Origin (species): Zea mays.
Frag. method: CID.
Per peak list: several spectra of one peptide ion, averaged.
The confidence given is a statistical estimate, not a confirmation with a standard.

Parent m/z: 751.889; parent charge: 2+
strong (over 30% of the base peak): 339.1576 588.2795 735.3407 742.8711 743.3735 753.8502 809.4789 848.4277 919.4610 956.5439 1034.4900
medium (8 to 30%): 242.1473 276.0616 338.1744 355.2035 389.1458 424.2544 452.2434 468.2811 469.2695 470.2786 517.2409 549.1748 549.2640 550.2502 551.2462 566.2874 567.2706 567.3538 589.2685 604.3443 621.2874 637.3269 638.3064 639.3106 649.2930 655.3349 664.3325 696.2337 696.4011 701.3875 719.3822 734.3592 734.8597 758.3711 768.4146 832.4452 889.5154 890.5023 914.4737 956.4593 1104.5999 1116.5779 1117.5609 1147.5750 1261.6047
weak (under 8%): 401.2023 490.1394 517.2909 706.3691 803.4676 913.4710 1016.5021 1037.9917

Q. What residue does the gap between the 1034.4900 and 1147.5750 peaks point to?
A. The two peaks differ by 113.0850; this matches leucine or isoleucine (L/I), residue mass 113.0841.

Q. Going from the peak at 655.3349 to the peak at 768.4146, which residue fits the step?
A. The gap is 113.0797, which matches leucine or isoleucine (L/I), residue mass 113.0841.

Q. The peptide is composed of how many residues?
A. 13 residues long.

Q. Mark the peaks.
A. y4 = 517.2409, y5 +A = 588.2795, y6 +F = 735.3407, y7 +L = 848.4277, y8 +A = 919.4610, y9 +D = 1034.4900, y10 +L = 1147.5750, y11 +N = 1261.6047, b2 +QL = 242.1473, b4 +NL = 469.2695, b6 +DA = 655.3349, b7 +L = 768.4146, b3-18 = 338.1744, b3-17 = 339.1576, b4-17 = 452.2434, b5-18 = 566.2874, b5-17 = 567.2706, b6-18 = 637.3269, b6-17 = 638.3064, precursor-18^2 = 742.8711, precursor-17^2 = 743.3735

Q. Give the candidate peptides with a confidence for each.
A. QLNLDALFANNNR
Confidence: 0.99
Other candidates: none in contention

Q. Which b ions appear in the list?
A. b2, b4, b6 and b7.

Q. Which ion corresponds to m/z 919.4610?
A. The ion y8 accounts for m/z 919.4610: the last 8 residues (ALFANNNR), charge 1+.